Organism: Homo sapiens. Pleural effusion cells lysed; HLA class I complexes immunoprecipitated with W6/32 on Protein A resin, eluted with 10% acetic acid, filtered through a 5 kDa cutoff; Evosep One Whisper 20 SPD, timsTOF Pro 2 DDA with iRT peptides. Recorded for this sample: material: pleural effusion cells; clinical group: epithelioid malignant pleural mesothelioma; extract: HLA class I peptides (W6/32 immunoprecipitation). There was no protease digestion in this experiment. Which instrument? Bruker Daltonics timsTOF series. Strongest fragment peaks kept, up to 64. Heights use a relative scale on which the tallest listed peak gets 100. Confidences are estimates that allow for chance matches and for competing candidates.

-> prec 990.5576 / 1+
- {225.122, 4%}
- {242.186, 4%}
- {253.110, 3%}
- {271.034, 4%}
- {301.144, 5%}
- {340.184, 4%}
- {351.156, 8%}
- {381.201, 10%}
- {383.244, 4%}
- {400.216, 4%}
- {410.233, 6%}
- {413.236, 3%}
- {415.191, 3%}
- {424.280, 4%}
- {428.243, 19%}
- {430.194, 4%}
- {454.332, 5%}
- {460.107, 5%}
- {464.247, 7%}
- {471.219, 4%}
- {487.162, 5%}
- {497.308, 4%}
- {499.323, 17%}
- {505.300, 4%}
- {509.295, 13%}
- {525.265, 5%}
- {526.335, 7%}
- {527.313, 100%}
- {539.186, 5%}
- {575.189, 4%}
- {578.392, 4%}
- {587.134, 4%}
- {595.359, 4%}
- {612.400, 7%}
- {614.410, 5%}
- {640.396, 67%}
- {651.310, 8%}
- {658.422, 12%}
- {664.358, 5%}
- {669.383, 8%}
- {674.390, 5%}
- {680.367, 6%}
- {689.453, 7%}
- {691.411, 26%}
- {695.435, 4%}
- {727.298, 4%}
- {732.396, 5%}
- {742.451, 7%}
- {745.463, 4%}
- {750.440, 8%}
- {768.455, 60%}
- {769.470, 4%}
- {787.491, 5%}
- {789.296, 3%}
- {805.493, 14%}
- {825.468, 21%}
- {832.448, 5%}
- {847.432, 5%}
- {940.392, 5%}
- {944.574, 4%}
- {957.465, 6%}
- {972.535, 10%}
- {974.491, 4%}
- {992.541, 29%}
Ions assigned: 351.156 (y3 +QGF), 464.247 (y4 +L), 691.411 (y6 +KV), 428.243 (b4), 527.313 (b5 +V), 640.396 (b6 +L), 768.455 (b7 +Q), 825.468 (b8 +G), 674.390 (y6-NH3), 410.233 (b4-H2O), 509.295 (b5-H2O), 750.440 (b7-H2O), 499.323 (a5), 612.400 (a6), 972.535 (precursor-H2O), 242.186 (internal-IK), 454.332 (internal-IKVL), 769.470 (b7 iso1)
Suggested sequence: GEIKVLQGF - secure
Share of listed intensity explained: 60%; Cleavages seen: 6 of 8; Protein: Golgi-associated PDZ and coiled-coil motif-containing protein (GOPC, Q9HD26); Residues: 413-421; Observed mass: 989.550 Da